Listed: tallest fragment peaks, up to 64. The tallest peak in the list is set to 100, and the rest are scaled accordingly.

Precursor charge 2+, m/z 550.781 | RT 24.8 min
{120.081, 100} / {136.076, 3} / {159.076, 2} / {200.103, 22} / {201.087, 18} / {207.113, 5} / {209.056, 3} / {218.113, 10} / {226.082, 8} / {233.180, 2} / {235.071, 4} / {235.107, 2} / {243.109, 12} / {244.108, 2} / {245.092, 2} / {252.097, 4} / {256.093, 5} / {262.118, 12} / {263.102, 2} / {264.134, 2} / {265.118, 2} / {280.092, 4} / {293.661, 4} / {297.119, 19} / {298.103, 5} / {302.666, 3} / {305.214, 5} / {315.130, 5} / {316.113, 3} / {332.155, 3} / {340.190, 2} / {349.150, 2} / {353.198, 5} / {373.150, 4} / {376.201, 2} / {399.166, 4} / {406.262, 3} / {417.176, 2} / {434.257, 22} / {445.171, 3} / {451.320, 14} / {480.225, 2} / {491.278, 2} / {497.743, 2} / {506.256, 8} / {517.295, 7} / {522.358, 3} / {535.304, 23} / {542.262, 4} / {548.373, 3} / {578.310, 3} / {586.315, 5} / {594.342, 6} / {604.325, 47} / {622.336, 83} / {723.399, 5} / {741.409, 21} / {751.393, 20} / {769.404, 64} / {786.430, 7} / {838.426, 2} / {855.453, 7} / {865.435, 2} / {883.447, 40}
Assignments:
imm(F) 120.081
y2-H2O 200.103
y2-NH3 201.087
internal SF-CO 207.113
y2 218.113
internal SF 235.107
internal NQ 243.109
internal FN 262.118
intact tag 305.214
y3-NH3 315.130
y3 332.155
internal SFN 349.150
a1 406.262
b1 434.257
b2-H2O 517.295
b2 535.304
p-NH3²⁺ 542.262
a3 594.342
b3-H2O 604.325
b3 622.336
a4 741.409
b4-H2O 751.393
b4 769.404
a5 855.453
b5-H2O 865.435
b5 883.447
Assignment: (tmtpro)-ETSFNQA
Reliability: 98%
Also possible: n/a
Molecular formula: C41[13C]7H74N10[15N]2O17
Calculated monoisotopic mass: 1099.5470 Da
Bonds covered: 5 of 6
Protein's organism: Mus musculus
Precursor neutral mass: 1099.547 Da
Residues the ladder does not order: Q6-A7

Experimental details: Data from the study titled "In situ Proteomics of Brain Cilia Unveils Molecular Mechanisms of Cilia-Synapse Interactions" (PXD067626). Sampled organism(s): Mus musculus. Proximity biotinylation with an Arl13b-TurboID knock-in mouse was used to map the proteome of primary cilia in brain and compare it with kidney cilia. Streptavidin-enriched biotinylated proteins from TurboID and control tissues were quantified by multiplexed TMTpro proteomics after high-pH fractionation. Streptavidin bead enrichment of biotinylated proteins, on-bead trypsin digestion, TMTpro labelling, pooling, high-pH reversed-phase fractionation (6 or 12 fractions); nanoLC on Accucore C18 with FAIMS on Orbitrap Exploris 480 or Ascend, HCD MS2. Conditions of this sample: extract: streptavidin-enriched biotinylated proteins; fraction: fraction 1. Peptides were generated by digestion with trypsin. Fragmented using HCD.